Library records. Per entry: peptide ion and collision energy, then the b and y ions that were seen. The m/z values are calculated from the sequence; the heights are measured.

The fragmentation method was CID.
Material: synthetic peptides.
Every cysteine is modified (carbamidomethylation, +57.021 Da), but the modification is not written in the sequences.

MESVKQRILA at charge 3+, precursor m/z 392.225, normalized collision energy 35
203.139: 1% <y2>
261.090: 14% <b2>
288.147: 1% <b5(2+)>
300.695: 2% <y5(2+)>
316.223: 1% <y3>
348.122: 52% <b3>
352.176: 1% <b6(2+)>
364.742: 7% <y6(2+)>
414.277: 6% <y7(2+)>
430.226: 1% <b7(2+)>
447.191: 1% <b4>
457.793: 100% <y8(2+)>
472.324: 2% <y4>
486.768: 4% <b8(2+)>
522.314: 86% <y9(2+)>
543.310: 14% <b9(2+)>
575.286: 1% <b5>
600.383: 4% <y5>
728.478: 1% <y6>
859.445: 1% <b7>
972.530: 1% <b8>

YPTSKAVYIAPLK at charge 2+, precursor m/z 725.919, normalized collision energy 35
260.197: 4% <y2>
261.123: 6% <b2>
357.250: 59% <y3>
362.171: 10% <b3>
374.205: 1% <b7(2+)>
402.255: 1% <y7(2+)>
428.287: 44% <y4>
449.203: 6% <b4>
501.821: 7% <y9(2+)>
512.279: 1% <b9(2+)>
541.371: 15% <y5>
545.337: 7% <y10(2+)>
547.798: 3% <b10(2+)>
577.298: 50% <b5>
595.861: 53% <y11(2+)>
596.324: 53% <b11(2+)>
644.387: 85% <y12(2+)>
648.335: 18% <b6>
652.866: 4% <b12(2+)>
704.434: 55% <y6>
747.404: 22% <b7>
803.503: 36% <y7>
874.540: 100% <y8>
910.467: 14% <b8>
1002.635: 26% <y9>
1023.551: 47% <b9>
1089.667: 46% <y10>
1094.588: 90% <b10>
1190.714: 35% <y11>
1191.641: 17% <b11>
1287.767: 2% <y12>
1304.725: 13% <b12>

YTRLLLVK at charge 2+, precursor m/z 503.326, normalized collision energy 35
147.113: 7% <y1>
246.181: 13% <y2>
265.118: 1% <b2>
267.655: 1% <b4(2+)>
293.220: 1% <y5(2+)>
324.197: 1% <b5(2+)>
359.265: 8% <y3>
380.739: 2% <b6(2+)>
421.219: 8% <b3>
421.795: 8% <y7(2+)>
430.274: 1% <b7(2+)>
472.349: 3% <y4>
534.303: 3% <b4>
585.433: 4% <y5>
647.388: 19% <b5>
741.535: 3% <y6>
760.472: 74% <b6>
842.582: 3% <y7>
859.540: 100% <b7>

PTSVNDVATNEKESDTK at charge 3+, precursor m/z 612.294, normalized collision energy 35
182.097: 1% <y3(2+)>
199.108: 3% <b2>
248.160: 22% <y2>
286.140: 1% <b3>
290.135: 1% <y5(2+)>
354.182: 1% <y6(2+)>
363.187: 1% <y3>
385.208: 2% <b4>
418.703: 1% <y7(2+)>
450.219: 3% <y4>
475.725: 1% <y8(2+)>
499.251: 1% <b5>
526.249: 4% <y9(2+)>
561.767: 4% <y10(2+)>
579.262: 4% <y5>
614.278: 1% <b6>
628.810: 1% <b12(2+)>
668.815: 4% <y12(2+)>
693.331: 1% <b13(2+)>
707.357: 2% <y6>
713.346: 2% <b7>
725.836: 15% <y13(2+)>
736.847: 1% <b14(2+)>
775.371: 9% <y14(2+)>
784.384: 1% <b8>
794.360: 100% <b15(2+)>
818.887: 87% <y15(2+)>
836.400: 3% <y7>
844.884: 1% <b16(2+)>
869.411: 37% <y16(2+)>
885.431: 1% <b9>
950.443: 2% <y8>
999.474: 1% <b10>
1051.490: 2% <y9>
1122.527: 4% <y10>
1128.517: 1% <b11>
1221.596: 1% <y11>
1336.623: 1% <y12>
1385.654: 1% <b13>
1450.666: 1% <y13>

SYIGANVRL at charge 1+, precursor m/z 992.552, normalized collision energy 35
288.203: 1% <y2>
364.187: 4% <b3>
387.271: 11% <y3>
421.208: 3% <b4>
492.245: 3% <b5>
501.314: 9% <y4>
572.352: 5% <y5>
606.288: 8% <b6>
629.373: 5% <y6>
705.357: 33% <b7>
742.457: 8% <y7>
861.458: 100% <b8>
905.520: 5% <y8>

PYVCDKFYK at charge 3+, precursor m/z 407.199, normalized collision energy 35
147.113: 6% <y1>
229.126: 1% <y3(2+)>
261.123: 11% <b2>
293.173: 8% <y4(2+)>
310.176: 5% <y2>
350.687: 1% <y5(2+)>
360.192: 6% <b3>
382.176: 1% <b6(2+)>
430.702: 14% <y6(2+)>
455.710: 4% <b7(2+)>
457.245: 14% <y3>
480.236: 100% <y7(2+)>
520.222: 3% <b4>
537.242: 11% <b8(2+)>
561.768: 76% <y8(2+)>
585.340: 4% <y4>
635.249: 8% <b5>
700.366: 4% <y5>
763.344: 3% <b6>
860.397: 9% <y6>
910.413: 2% <b7>
959.466: 1% <y7>

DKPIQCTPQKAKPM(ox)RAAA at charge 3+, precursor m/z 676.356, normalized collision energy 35
232.129: 1% <y3>
244.129: 2% <b2>
268.136: 1% <y5(2+)>
316.663: 1% <y6(2+)>
341.182: 1% <b3>
371.681: 1% <b6(2+)>
380.710: 1% <y7(2+)>
388.230: 1% <y4>
416.229: 1% <y8(2+)>
454.266: 1% <b4>
470.731: 1% <b8(2+)>
480.276: 2% <y9(2+)>
534.761: 1% <b9(2+)>
535.266: 2% <y5>
544.306: 1% <y10(2+)>
582.325: 2% <b5>
592.832: 6% <y11(2+)>
598.808: 3% <b10(2+)>
632.318: 26% <y6>
634.327: 6% <b11(2+)>
643.356: 5% <y12(2+)>
698.374: 7% <b12(2+)>
723.371: 8% <y13(2+)>
742.355: 1% <b6>
760.413: 3% <y7>
787.401: 11% <y14(2+)>
820.418: 2% <b14(2+)>
831.451: 3% <y8>
843.943: 9% <y15(2+)>
892.469: 100% <y16(2+)>
898.469: 1% <b15(2+)>
940.456: 1% <b8>
956.516: 1% <y17(2+)>
959.545: 1% <y9>
969.506: 1% <b17(2+)>
1068.514: 1% <b9>
1087.604: 1% <y10>
1184.657: 1% <y11>
1196.609: 1% <b10>
1267.646: 1% <b11>
1285.704: 1% <y12>
1573.794: 1% <y14>

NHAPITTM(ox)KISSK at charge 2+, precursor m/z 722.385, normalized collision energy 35
252.109: 19% <b2>
321.177: 3% <y3>
323.146: 63% <b3>
355.199: 3% <y6(2+)>
368.193: 1% <b7(2+)>
420.199: 2% <b4>
434.261: 3% <y4>
456.247: 1% <y8(2+)>
533.283: 4% <b5>
561.315: 4% <y10(2+)>
562.300: 4% <b10(2+)>
562.356: 4% <y5>
596.834: 16% <y11(2+)>
605.816: 1% <b11(2+)>
665.363: 11% <y12(2+)>
735.378: 1% <b7>
810.439: 4% <y7>
882.414: 2% <b8>
911.487: 4% <y8>
1010.509: 2% <b9>
1024.571: 8% <y9>
1121.623: 100% <y10>
1123.593: 4% <b10>
1192.661: 31% <y11>
1210.625: 2% <b11>
1297.657: 2% <b12>
1329.719: 1% <y12>

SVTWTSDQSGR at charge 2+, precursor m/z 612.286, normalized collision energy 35
175.119: 1% <y1>
187.108: 3% <b2>
232.140: 4% <y2>
288.155: 19% <b3>
319.172: 9% <y3>
325.149: 1% <y6(2+)>
447.231: 10% <y4>
468.712: 4% <y8(2+)>
474.235: 10% <b4>
519.236: 100% <y9(2+)>
562.258: 20% <y5>
575.282: 16% <b5>
649.290: 45% <y6>
662.314: 4% <b6>
750.338: 65% <y7>
777.341: 4% <b7>
905.400: 6% <b8>
936.417: 35% <y8>
992.432: 8% <b9>
1037.465: 34% <y9>
1049.453: 3% <b10>

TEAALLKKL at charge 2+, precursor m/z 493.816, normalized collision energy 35
231.098: 68% <b2>
251.192: 1% <y4(2+)>
260.197: 29% <y2>
302.135: 32% <b3>
307.734: 3% <y5(2+)>
343.252: 2% <y6(2+)>
364.221: 2% <b7(2+)>
373.172: 17% <b4>
378.771: 63% <y7(2+)>
388.292: 22% <y3>
428.269: 37% <b8(2+)>
443.292: 10% <y8(2+)>
501.376: 20% <y4>
599.340: 17% <b6>
614.460: 35% <y5>
685.497: 36% <y6>
727.435: 10% <b7>
756.534: 100% <y7>
855.530: 11% <b8>
885.577: 2% <y8>